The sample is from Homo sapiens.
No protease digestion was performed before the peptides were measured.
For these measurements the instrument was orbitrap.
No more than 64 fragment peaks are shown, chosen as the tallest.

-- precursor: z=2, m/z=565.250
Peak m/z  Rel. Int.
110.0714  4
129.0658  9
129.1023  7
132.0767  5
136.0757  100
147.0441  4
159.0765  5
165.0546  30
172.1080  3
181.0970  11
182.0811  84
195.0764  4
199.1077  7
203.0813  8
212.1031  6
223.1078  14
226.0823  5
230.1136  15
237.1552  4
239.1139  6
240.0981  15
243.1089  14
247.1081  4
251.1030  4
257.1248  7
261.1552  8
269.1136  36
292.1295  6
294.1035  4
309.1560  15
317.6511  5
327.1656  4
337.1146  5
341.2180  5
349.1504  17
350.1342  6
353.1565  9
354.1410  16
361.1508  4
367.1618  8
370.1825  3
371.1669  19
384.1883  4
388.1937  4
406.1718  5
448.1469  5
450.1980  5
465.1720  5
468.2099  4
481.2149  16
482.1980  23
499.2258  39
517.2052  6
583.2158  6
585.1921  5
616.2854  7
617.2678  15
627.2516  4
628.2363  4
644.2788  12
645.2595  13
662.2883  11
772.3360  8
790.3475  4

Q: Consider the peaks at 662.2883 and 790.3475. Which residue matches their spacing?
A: Gap of 128.0592 observed, consistent with residue mass 128.0586 for glutamine (Q).

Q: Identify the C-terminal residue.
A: Y, that is, tyrosine.

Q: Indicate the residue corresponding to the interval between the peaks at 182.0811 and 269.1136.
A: The residue mass of serine (S) is 87.0320, which matches the gap of 87.0325.

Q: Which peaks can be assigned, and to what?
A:
| m/z | ion |
|---|---|
| 182.0811 | y(1) |
| 269.1136 | y(2) |
| 468.2099 | y(4) |
| 257.1248 | b(2) |
| 371.1669 | b(3) |
| 499.2258 | b(4) |
| 662.2883 | b(5) |
| 790.3475 | b(6) |
| 251.1030 | y(2)-H2O |
| 450.1980 | y(4)-H2O |
| 239.1139 | b(2)-H2O |
| 240.0981 | b(2)-NH3 |
| 353.1565 | b(3)-H2O |
| 354.1410 | b(3)-NH3 |
| 481.2149 | b(4)-H2O |
| 482.1980 | b(4)-NH3 |
| 644.2788 | b(5)-H2O |
| 645.2595 | b(5)-NH3 |
| 772.3360 | b(6)-H2O |
| 159.0765 | int. AS |
| 243.1089 | int. QN |
| 292.1295 | int. QY |
| 406.1718 | int. NQY |
| 136.0757 | Imm-Y |

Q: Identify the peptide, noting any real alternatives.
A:
- QQNQYQASY, high

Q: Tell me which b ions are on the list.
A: b2, b3, b4, b5 and b6.